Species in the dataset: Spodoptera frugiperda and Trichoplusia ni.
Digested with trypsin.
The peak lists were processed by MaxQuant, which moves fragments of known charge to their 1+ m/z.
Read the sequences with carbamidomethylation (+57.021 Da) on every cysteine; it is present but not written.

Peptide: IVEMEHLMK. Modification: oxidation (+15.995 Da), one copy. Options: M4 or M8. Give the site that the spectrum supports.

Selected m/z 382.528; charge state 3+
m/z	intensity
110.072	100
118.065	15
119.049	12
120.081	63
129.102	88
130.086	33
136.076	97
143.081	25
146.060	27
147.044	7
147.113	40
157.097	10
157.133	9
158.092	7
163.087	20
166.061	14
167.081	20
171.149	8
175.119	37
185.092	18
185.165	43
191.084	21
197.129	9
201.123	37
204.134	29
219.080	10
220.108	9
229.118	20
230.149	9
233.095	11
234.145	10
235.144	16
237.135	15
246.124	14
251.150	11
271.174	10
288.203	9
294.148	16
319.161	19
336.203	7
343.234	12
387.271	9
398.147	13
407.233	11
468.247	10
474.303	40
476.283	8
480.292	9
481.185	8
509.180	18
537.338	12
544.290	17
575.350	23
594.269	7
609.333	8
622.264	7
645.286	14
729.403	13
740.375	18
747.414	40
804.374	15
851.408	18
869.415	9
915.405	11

Modification site M8, peptide IVEMEHLM[Oxidation]K. The ions y_2 at 294.148, y_3 at 407.233 and y_4 at 544.290 fit M8 and not M4.

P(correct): 0.99
Fragment assignments: imm. H (110.072), y_1-H2O (129.102), y_1-NH3 (130.086), y_1 (147.113), a_2 (185.165), y_2-CH4SO (230.149), y_2 (294.148), y_3-CH4SO (343.234), internal MEH (398.147), y_3 (407.233), y_4-CH4SO (480.292), y_4 (544.290), y_5-CH4SO (609.333), y_6-CH4SO (740.375), y_6 (804.374), y_7-CH4SO (869.415), y_7-H2O (915.405)